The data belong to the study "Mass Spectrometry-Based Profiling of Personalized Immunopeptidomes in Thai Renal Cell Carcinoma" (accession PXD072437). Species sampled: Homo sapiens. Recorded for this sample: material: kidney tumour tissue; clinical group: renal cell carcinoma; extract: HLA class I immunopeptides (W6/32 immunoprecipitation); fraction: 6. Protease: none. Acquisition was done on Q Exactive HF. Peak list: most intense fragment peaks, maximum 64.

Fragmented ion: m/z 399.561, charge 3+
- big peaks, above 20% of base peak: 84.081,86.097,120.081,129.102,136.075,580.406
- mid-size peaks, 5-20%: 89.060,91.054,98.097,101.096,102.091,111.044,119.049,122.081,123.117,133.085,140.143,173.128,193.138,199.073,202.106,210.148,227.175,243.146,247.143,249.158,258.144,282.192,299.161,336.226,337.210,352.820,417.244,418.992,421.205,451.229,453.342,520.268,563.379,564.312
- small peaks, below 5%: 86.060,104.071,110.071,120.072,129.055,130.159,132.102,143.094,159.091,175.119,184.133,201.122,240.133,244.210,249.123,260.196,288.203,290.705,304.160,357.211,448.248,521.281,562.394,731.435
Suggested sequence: KEVYLFERI - 99%
Mods: none
Chemical formula: C57H89N13O15
Calculated mass: 1195.6601 Da
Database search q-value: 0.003
Protein's organism: Homo sapiens
Fragment annotation: y1 at 132.10; y2 at 288.20; y3 at 417.24; y4 at 564.31; b2 at 258.14; b3 at 357.21; b2-H2O at 240.13; imm. K-NH3 at 84.08; imm. L/I at 86.10; imm. F at 120.08; imm. Y at 136.08